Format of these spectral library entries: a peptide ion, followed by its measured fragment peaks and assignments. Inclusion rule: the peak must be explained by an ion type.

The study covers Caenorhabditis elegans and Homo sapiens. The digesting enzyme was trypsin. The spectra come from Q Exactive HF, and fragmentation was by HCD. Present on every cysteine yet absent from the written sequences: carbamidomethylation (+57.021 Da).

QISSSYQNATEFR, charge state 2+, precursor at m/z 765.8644
```
    120.081	175 <imm. F>
    136.076	240 <imm. Y>
    158.092	122 <y1-NH3>
    175.119	597 <y1>
    201.124	75 <internal IS>
    214.155	999 <a2>
    224.140	227 <b2-H2O>
    225.123	155 <b2-NH3>
    242.149	209 <b2>
    292.130	70 <internal YQ>
    311.171	149 <b3-H2O>
    312.154	290 <b3-NH3>
    322.187	380 <y2>
    451.230	85 <y3>
    552.278	178 <y4>
    623.309	117 <y5>
    720.331	72 <y6-NH3>
    737.360	280 <y6>
    756.861	290 <precursor-H2O²⁺>
    848.393	112 <y7-NH3>
    865.417	282 <y7>
    1028.486	273 <y8>
    1115.517	186 <y9>
    1202.546	214 <y10>
    1289.574	778 <y11>
```
Confidence in the match: 99%

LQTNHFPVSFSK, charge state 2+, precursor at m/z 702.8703
```
    101.072	190 <imm. Q>
    110.072	571 <imm. H>
    120.081	834 <imm. F>
    129.103	999 <y1-H2O>
    130.087	560 <y1-NH3>
    147.113	953 <y1>
    169.133	147 <internal PV-CO>
    187.108	129 <internal VS>
    197.129	215 <internal PV>
    216.134	259 <y2-H2O>
    225.123	257 <b2-NH3>
    234.145	935 <y2>
    242.150	678 <b2>
    252.110	116 <internal NH>
    284.162	124 <internal PVS>
    285.133	125 <internal HF>
    343.201	123 <b3>
    371.192	119 <b6²⁺>
    381.214	287 <y3>
    468.246	484 <y4>
    500.225	211 <internal TNHF>
    566.309	196 <a5>
    582.297	160 <y10²⁺>
    594.305	264 <b5>
    637.326	120 <y11-H2O²⁺>
    637.814	198 <y11-NH3²⁺>
    646.352	163 <y6-H2O>
    664.369	989 <y6>
    713.375	215 <a6>
    724.343	117 <b6-NH3>
    741.369	433 <b6>
    811.439	382 <y7>
    930.485	155 <y8-H2O>
    948.505	158 <y8>
    1163.589	200 <y10>
```
Confidence in the match: 99%

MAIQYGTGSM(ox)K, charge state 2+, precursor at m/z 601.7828
```
    84.045	160 <imm. Q-NH3>
    84.081	320 <imm. K-NH3>
    86.097	999 <imm. L/I>
    101.071	213 <imm. Q>
    104.053	155 <imm. M>
    129.103	419 <y1-H2O>
    130.087	188 <y1-NH3>
    136.076	117 <imm. Y>
    147.113	359 <y1>
    175.091	322 <a2>
    203.085	602 <b2>
    294.147	84 <y2>
    316.166	74 <b3>
    435.195	88 <y8-H2O²⁺>
    438.203	84 <y4>
    532.273	145 <y6-CH4SO>
    596.274	154 <y6>
    695.339	206 <y7-CH4SO>
    759.340	230 <y7>
    870.367	88 <y8-NH3>
    887.396	70 <y8>
```
Confidence in the match: 99%

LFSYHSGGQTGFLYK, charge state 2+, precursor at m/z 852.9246
```
    120.081	630 <imm. F>
    129.102	691 <y1-H2O>
    130.087	428 <y1-NH3>
    136.076	634 <imm. Y>
    147.113	999 <y1>
    233.165	303 <a2>
    261.159	369 <b2>
    310.177	443 <y2>
    330.181	154 <b3-H2O>
    348.193	257 <b3>
    597.799	177 <y11²⁺>
    843.917	127 <precursor-H2O²⁺>
    970.508	162 <y9>
    1057.529	387 <y10>
    1135.510	189 <b11>
    1194.585	231 <y11>
    1282.583	204 <b12>
    1395.675	128 <b13>
```
Confidence in the match: 99%